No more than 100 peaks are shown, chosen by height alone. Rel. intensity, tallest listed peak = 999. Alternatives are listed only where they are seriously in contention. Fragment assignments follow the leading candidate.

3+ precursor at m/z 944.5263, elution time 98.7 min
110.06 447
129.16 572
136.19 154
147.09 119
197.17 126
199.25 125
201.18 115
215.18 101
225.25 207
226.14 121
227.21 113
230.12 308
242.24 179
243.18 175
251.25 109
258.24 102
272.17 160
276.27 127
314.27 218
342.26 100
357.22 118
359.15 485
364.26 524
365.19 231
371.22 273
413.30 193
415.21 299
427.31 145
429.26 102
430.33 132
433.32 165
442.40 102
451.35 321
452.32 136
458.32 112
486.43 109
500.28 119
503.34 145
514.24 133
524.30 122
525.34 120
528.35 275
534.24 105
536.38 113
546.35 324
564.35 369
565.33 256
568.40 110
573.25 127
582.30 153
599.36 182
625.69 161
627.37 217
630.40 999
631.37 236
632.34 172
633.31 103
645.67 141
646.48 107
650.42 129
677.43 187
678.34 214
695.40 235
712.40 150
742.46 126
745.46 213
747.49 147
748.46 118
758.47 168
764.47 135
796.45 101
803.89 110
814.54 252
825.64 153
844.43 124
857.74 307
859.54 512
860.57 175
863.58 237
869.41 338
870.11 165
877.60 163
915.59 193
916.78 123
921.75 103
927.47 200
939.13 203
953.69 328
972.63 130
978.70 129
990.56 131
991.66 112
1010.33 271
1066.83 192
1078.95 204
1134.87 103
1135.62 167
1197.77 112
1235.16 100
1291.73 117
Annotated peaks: 147.09 [y1], 276.27 [y2], 503.34 [y4], 745.46 [y6], 844.43 [y7], 915.59 [y8], 857.74 [y16²⁺], 921.75 [y17²⁺], 1134.87 [y21²⁺], 869.41 [y24³⁺], 364.26 [b3], 451.35 [b4], 564.35 [b5], 677.43 [b6], 877.60 [b8], 990.56 [b9], 129.16 [y1-H2O], 371.22 [y3-H2O], 433.32 [b4-H2O], 859.54 [b8-H2O], 972.63 [b9-H2O], 1197.77 [b11-H2O], 199.25 [a2], 546.35 [b15³⁺ or b5-H2O], 110.06 [imm(H)], 452.32 [b4 iso1], 860.57 [b8-H2O iso1], 916.78 [y8 iso1]
First choice: LLHSLIAELKPEM(+15.99)SGPALAVIENLEK [confident, 99%]
Mods: oxidation on M13
Elemental formula: C127H215N31O39S
Precursor error: +2.0 ppm
Share of listed intensity explained: 34%
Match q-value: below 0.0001
Neutral mass: 2830.557 Da

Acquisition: The digest was prepared with trypsin. The mass spectrometer used for acquisition was Orbitrap Fusion Lumos. Fragment masses are of low resolution, good to about 0.5 m/z.